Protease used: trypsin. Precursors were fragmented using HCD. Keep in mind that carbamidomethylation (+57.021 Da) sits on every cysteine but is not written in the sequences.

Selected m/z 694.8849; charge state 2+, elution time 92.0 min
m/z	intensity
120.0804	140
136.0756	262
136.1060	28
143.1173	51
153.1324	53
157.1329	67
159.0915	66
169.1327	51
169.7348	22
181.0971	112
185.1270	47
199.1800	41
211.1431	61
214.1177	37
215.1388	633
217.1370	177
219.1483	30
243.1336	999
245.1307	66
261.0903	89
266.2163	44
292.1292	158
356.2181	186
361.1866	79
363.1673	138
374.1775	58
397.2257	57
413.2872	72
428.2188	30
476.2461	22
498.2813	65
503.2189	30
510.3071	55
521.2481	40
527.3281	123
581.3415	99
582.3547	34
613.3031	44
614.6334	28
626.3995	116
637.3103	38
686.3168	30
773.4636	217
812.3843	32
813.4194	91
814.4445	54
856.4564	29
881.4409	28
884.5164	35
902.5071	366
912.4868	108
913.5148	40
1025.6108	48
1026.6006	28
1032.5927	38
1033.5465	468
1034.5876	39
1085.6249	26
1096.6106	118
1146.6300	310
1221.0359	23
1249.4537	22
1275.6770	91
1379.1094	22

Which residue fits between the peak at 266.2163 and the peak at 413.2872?
A difference of 147.0709 is observed; it matches phenylalanine (F), residue mass 147.0684.

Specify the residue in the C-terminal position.
That is lysine (K).

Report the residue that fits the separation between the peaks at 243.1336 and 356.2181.
Observed difference: 113.0845. Matching residue: leucine or isoleucine (L/I). Residue mass: 113.0841.

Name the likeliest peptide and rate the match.
LEIMEFVNFLK[Label:13C(6)]
Confidence in the match: 0.99

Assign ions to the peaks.
b2 (243.1336), a2 (215.1388), y8 (1033.5465), y7 (902.5071), y9 (1146.6300), y6 (773.4636), b3 (356.2181), int(IM-CO) (217.1370), immonium F (120.0804), y4 (527.3281), y5 (626.3995), y10 (1275.6770), int(ME) (261.0903), int(FVN) (361.1866), y3 (413.2872), int(IM) (245.1307), int(EIM) (374.1775), y1 (153.1324), y2 (266.2163), int(IMEF) (521.2481), int(VN) (214.1177), int(EIME) (503.2189), y1-NH3 (136.1060)

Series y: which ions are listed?
y1, y2, y3, y4, y5, y6, y7, y8, y9 and y10.

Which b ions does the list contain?
b2 and b3.

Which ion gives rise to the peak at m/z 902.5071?
At m/z 902.5071 the ion is y7, which denotes the last 7 residues (EFVNFLK), charge 1+.